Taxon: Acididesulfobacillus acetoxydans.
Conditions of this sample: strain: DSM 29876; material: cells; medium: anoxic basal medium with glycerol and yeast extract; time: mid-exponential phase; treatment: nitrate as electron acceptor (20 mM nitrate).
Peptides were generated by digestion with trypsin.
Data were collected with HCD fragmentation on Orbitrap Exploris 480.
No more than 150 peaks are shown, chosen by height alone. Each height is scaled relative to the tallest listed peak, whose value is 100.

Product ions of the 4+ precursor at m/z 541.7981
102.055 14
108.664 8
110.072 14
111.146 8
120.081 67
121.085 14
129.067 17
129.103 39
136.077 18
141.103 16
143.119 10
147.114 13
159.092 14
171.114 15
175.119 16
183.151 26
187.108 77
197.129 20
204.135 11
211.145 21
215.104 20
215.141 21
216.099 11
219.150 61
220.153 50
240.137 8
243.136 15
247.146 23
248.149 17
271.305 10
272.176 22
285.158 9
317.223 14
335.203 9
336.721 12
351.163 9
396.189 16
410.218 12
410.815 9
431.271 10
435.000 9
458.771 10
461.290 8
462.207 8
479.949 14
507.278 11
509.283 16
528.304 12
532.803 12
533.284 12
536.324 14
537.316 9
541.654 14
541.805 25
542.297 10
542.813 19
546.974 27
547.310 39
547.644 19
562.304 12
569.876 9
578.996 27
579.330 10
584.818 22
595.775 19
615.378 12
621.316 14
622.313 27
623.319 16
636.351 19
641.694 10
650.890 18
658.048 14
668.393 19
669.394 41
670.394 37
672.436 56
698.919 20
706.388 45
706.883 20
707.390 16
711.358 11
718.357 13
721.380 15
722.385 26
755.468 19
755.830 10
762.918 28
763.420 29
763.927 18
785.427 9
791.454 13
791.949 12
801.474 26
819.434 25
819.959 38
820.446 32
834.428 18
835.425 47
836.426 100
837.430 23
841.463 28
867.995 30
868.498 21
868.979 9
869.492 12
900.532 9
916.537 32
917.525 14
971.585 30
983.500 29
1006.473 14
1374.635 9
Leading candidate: DVTNPLLGSVHDPIFQGAKR [very likely, 90%]
Chemical formula: C96H154N28O29 | Theoretical neutral mass: 2163.1437 Da | Precursor mass error: +9.1 ppm | Matched intensity: 25% | Cleavages seen: 8 of 19 | Protein's organism: Acididesulfobacillus acetoxydans | Neutral mass: 2163.163 Da | Order taken from the database: D1-V2, T3-N4, P5-L6, L7-V10, H11-D12, P13-I14, F15-Q16, G17-K19
Peak identities: y1 (175.119) | y4 (431.271) | y6 (706.388) | y8 (916.537) | y8²⁺ (458.771) | y10²⁺ (584.818) | y14²⁺ (762.918) | y16²⁺ (867.995) | y16³⁺ (578.996) | b2 (215.104) | y9-H2O²⁺ (507.278) | b6-H2O (622.313) | b14-NH3²⁺ (721.380) | a2 (187.108) | imm H (110.072) | imm F (120.081) | imm F iso1 (121.085) | y16³⁺ iso1 (579.330) | b6-H2O iso1 (623.319) | y6 iso1 (707.390) | y14²⁺ iso1 (763.420) | y14²⁺ iso2 (763.927) | y16²⁺ iso1 (868.498)